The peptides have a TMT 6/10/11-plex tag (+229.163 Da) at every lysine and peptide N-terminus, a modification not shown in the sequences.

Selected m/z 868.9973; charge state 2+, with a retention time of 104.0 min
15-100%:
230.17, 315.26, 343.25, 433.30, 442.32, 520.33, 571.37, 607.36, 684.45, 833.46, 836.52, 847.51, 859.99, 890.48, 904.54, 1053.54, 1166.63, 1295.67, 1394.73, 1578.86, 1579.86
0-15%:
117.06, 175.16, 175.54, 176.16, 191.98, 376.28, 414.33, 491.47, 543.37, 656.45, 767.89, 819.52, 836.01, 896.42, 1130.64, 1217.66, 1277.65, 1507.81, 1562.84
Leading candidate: IVEIYGPESSGK (prob. 99%)
Mods: only the fixed ones
Elemental formula: C73[13C]8H131N15[15N]2O24
Intensity explained: 82%
Cleavages seen: 10 of 11
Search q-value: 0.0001
From protein: Protein RecA (recA, A0A7Y7UJG0)
Location: 74-85
Protein's organism: Lacticaseibacillus rhamnosus
Stretches of unproven order: P7-E8
Marked peaks: 230.17: cleaved tag; 315.26: a1; 343.25: b1; 376.28: y1; 414.33: a2; 433.30: y2; 442.32: b2; 520.33: y3; 543.37: a3; 571.37: b3; 607.36: y4; 656.45: a4; 684.45: b4; 819.52: a5; 833.46: y6; 847.51: b5; 859.99: precursor-18(2+); 890.48: y7; 904.54: b6; 1053.54: y8; 1130.64: b8; 1166.63: y9; 1217.66: b9; 1277.65: y10-18; 1295.67: y10; 1394.73: y11

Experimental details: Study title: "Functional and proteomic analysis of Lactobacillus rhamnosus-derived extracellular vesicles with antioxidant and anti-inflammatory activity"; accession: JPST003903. Source organism: Lacticaseibacillus rhamnosus. Sample details: strain: BS-Pro-8 (KCTC 15876BP); material: bacterial vesicles (extracellular vesicles and cell-derived vesicles, pooled); method: TMT 6-plex, nano-LC C18, Orbitrap Exploris 480; tmt channels: extracellular vesicles and cell-derived vesicles. Enzyme used for proteolysis: trypsin. Acquired with HCD fragmentation.